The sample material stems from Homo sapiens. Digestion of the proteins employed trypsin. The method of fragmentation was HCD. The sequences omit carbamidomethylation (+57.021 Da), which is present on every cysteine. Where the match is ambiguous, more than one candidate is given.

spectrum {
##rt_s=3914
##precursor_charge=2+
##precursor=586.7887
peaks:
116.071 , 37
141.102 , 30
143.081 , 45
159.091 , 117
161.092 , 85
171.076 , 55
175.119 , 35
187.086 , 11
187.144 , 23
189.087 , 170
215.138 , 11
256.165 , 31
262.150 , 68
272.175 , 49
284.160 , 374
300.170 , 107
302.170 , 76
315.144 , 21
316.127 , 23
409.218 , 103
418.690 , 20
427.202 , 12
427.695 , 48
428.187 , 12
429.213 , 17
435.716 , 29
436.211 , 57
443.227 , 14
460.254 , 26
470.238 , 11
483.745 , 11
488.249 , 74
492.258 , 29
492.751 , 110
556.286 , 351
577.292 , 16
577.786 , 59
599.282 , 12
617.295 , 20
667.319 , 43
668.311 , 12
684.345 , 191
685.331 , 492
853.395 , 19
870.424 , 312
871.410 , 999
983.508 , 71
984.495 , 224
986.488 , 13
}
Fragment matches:
175.119 → y1
262.150 → y2
409.218 → y3
556.286 → y4
685.331 → y5
871.410 → y6
436.211 → y6^2
984.495 → y7
492.751 → y7^2
189.087 → b2
302.170 → b3
488.249 → b4
617.295 → b5
667.319 → y5-18
853.395 → y6-18
427.202 → y6-18^2
427.695 → y6-17^2
483.745 → y7-18^2
171.076 → b2-18
284.160 → b3-18
470.238 → b4-18
599.282 → b5-18
161.092 → a2
460.254 → a4
577.786 → precursor-18^2
187.144 → internal TI-28
215.138 → internal TI
272.175 → internal IW-28
300.170 → internal IW
316.127 → internal WQ[Deamidated]
429.213 → internal IWQ[Deamidated]
159.091 → imm. W
Candidate peptides:
- STIWQ[Deamidated]FFSR, 99%
Chemical formula: C56H77N13O15
Monoisotopic mass: 1171.5662 Da
Mass error: -2.9 ppm
Share of listed intensity explained: 81%
From protein: C-Jun-amino-terminal kinase-interacting protein 3 (MAPK8IP3, Q9UPT6)
Location: 570-578
Order not fixed by the main ion series: S1-T2